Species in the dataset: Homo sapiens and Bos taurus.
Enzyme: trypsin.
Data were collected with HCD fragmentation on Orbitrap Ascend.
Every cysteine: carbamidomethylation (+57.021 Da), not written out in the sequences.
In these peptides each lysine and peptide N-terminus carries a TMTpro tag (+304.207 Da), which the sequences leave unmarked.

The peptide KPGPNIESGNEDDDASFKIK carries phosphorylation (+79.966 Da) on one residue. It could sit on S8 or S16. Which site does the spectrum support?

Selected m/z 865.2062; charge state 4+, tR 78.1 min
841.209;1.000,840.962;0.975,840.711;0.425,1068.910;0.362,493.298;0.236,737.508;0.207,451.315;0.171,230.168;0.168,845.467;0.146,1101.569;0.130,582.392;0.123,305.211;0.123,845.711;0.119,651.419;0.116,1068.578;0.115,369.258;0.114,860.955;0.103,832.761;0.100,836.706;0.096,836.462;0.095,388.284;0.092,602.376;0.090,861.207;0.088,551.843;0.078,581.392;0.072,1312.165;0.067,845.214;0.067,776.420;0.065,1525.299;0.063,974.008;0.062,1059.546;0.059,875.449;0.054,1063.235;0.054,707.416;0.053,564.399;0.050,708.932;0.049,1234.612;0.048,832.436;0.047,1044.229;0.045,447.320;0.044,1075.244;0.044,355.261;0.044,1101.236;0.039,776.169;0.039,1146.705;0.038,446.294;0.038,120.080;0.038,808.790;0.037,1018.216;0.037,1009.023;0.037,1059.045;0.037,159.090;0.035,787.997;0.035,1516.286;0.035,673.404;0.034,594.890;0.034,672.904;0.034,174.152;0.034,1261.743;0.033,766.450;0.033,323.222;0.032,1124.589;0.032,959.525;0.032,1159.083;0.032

Agreement with y6++ at 651.419, y7++ at 708.932 and y12++ at 974.008 is found for S8 but not for S16. The site of modification is S8; the peptide is KPGPNIES(ph)GNEDDDASFKIK.

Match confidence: 99%
Identified fragments: 120.08 immonium F; 305.21 cleaved tag; 369.26 b1++; 446.29 b3++; 451.32 y1; 551.84 b5++; 564.40 y2; 651.42 y6++; 672.90 b7++; 673.40 b7++ M+1; 707.42 b8-H3PO4++; 708.93 y7++; 737.51 b1; 766.45 y8++; 840.71 p-H3PO4++++; 840.96 p-H3PO4++++ M+1; 841.21 p-H3PO4++++ M+2; 860.96 p-NH3++++; 861.21 p-NH3++++ M+1; 974.01 y12++; 1312.17 y19-H3PO4++